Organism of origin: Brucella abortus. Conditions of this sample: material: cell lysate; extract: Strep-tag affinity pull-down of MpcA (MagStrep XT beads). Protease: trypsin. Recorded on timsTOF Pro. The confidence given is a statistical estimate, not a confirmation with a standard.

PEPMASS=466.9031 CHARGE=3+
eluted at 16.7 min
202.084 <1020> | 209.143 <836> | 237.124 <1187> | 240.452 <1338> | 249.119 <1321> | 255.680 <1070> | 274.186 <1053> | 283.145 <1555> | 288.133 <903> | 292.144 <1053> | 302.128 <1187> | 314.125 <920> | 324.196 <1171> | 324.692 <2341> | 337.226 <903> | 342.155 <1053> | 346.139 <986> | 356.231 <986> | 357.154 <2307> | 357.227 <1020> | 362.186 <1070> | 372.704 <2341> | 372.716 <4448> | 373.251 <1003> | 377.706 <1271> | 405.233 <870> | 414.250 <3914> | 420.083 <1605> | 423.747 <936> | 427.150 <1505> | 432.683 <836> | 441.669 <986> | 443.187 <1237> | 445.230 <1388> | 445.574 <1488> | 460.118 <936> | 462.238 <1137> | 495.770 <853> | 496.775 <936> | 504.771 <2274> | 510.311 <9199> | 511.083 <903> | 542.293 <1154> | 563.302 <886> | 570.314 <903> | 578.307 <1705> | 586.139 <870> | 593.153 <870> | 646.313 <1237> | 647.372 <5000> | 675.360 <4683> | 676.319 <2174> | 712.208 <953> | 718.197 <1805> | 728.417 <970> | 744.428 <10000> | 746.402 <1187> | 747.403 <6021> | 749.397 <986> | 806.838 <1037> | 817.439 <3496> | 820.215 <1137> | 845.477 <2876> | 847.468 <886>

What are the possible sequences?
1) GGEFYTPHHVVR	very high, 99%

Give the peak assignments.
274.186: y2+, 324.196: y5++, 356.231: y3-NH3+, 372.716: y6++, 373.251: y3+, 495.770: y8-H2O++, 504.771: y8++, 510.311: y4+, 570.314: internal PHHVV, 578.307: y9++, 647.372: y5+, 744.428: y6+, 845.477: y7+

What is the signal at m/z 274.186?
m/z 274.186 is assigned as y2+, that is, the last 2 residues (VR), charge 1+.

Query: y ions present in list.
y2, y3, y4, y5, y6, y7, y8 and y9.